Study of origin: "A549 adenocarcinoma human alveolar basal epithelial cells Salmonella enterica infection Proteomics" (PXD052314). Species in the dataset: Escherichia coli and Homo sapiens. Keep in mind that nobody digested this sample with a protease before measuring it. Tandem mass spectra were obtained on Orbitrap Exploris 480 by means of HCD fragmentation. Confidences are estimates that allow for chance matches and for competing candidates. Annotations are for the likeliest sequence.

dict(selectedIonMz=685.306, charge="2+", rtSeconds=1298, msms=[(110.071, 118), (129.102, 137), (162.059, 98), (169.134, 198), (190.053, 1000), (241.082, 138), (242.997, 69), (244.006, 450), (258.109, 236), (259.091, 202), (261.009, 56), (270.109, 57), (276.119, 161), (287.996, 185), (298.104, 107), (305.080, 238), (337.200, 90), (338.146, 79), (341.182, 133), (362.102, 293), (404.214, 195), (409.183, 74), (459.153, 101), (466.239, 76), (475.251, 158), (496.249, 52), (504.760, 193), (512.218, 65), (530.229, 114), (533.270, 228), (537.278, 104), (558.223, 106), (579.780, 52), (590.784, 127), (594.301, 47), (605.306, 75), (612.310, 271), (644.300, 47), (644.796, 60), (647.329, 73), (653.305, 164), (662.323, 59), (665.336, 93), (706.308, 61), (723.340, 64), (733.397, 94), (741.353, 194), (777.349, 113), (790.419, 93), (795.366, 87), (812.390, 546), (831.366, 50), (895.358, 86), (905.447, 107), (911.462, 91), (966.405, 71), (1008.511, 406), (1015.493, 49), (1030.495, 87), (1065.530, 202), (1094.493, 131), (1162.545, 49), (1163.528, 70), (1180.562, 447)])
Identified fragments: 110.071 = imm H, 162.059 = a1, 190.053 = b1, 241.082 = b2-CH4SO, 258.109 = y2-H2O, 259.091 = y2-NH3, 270.109 = int DGP, 276.119 = y2, 298.104 = b3-CH4SO, 305.080 = b2, 337.200 = int HAK, 338.146 = int AEH, 362.102 = b3, 404.214 = y3, 409.183 = int AEHA, 459.153 = b4, 466.239 = int EHAK, 475.251 = y4, 496.249 = y9-NH3^2, 504.760 = y9^2, 530.229 = a5, 533.270 = y10^2, 558.223 = b5, 590.784 = y11^2, 594.301 = y5-H2O, 605.306 = int PVAEHA, 612.310 = y5, 653.305 = p-CH4SO^2, 723.340 = y6-H2O, 741.353 = y6, 795.366 = y7-NH3, 812.390 = y7, 831.366 = b8-CH4SO, 895.358 = b8, 911.462 = y8, 966.405 = b9, 1008.511 = y9, 1030.495 = b10-CH4SO, 1065.530 = y10, 1094.493 = b10, 1162.545 = y11-H2O, 1163.528 = y11-NH3, 1180.562 = y11
Peptide call: (+42.01)-M(+15.99)DGPVAEHAKQE
Confidence in the match: very strong
Other contenders: nothing close
Mods: acetylation on the N-terminus and oxidation on M1
Chemical formula: C56H88N16O22S
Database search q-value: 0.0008
Organism: Homo sapiens
Observed mass: 1368.597 Da